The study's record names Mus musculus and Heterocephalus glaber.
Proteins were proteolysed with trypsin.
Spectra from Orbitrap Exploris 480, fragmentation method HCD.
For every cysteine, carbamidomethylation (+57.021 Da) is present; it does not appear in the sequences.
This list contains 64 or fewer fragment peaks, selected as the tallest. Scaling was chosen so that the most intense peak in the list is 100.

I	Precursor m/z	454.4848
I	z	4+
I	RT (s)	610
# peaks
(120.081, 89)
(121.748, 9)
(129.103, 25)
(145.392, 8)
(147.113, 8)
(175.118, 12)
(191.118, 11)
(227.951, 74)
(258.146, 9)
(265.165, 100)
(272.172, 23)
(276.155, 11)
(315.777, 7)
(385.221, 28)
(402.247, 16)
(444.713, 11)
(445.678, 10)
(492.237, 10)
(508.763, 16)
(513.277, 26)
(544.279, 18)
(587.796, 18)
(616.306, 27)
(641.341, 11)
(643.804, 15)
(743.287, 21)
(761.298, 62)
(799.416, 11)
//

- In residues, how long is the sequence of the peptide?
  16 residues long.

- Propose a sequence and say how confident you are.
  {"RLDQAGSAKEDDTRPR": "very strong, 99%"}

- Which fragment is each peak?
  y1 = 175.12; int. KE = 258.15; y4(2+) = 265.17; y2 = 272.17; b3 = 385.22; y7(2+) = 444.71; y8(2+) = 508.76; b4 = 513.28; y9(2+) = 544.28; y10(2+) = 587.80; y11(2+) = 616.31; b6 = 641.34; b12(2+) = 643.80; b8 = 799.42

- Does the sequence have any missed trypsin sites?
  Yes, 2: after R1 and K9.

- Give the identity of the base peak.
  The signal at m/z 265.165 is annotated y4(2+): the last 4 residues (TRPR), charge 2+.